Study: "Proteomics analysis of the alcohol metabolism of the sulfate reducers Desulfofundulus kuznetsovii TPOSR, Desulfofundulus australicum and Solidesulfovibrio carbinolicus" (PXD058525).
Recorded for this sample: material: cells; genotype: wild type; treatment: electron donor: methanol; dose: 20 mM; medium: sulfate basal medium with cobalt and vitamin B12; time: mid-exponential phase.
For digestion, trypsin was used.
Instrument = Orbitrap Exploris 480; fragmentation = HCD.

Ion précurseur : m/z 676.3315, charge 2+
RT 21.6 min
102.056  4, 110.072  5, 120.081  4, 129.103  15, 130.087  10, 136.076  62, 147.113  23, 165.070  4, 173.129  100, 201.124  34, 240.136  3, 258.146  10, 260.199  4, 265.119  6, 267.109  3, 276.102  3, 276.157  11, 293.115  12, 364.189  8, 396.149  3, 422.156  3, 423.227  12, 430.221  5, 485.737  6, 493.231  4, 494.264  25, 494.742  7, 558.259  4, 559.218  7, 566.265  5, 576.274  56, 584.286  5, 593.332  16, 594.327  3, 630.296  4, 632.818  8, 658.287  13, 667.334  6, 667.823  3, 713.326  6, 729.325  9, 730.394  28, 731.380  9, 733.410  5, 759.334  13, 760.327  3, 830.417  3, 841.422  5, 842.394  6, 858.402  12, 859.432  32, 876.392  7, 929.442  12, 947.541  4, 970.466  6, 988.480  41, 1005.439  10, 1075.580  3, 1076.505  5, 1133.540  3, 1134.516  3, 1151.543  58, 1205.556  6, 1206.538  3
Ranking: {"SLYEEHVAFEK": "near certain"}
Calculated monoisotopic mass: 1350.6456 Da
Matched intensity: 85%
Backbone bonds with an ion: 10 of 10
Order taken from the database: none
Identified fragments: {"y1": 147.11, "y2": 276.16, "y3": 423.23, "y4": 494.26, "y5": 593.33, "y6": 730.39, "y7": 859.43, "y7^2+": 430.22, "y8": 988.48, "y8^2+": 494.74, "y9": 1151.54, "y9^2+": 576.27, "y10^2+": 632.82, "b2": 201.12, "b3": 364.19, "b4": 493.23, "b6": 759.33, "b7": 858.40, "b8": 929.44, "b9": 1076.51, "b10": 1205.56, "y1-H2O": 129.10, "y1-NH3": 130.09, "y2-H2O": 258.15, "y7-H2O": 841.42, "y8-H2O": 970.47, "y8-H2O^2+": 485.74, "y9-H2O": 1133.54, "y9-NH3": 1134.52, "a2": 173.13, "prec-H2O^2+": 667.33, "prec-NH3^2+": 667.82, "YE-CO internal": 265.12, "EH internal": 267.11, "YE internal": 293.12, "YEE internal": 422.16, "YEEH internal": 559.22, "E immonium": 102.06, "H immonium": 110.07, "F immonium": 120.08, "Y immonium": 136.08}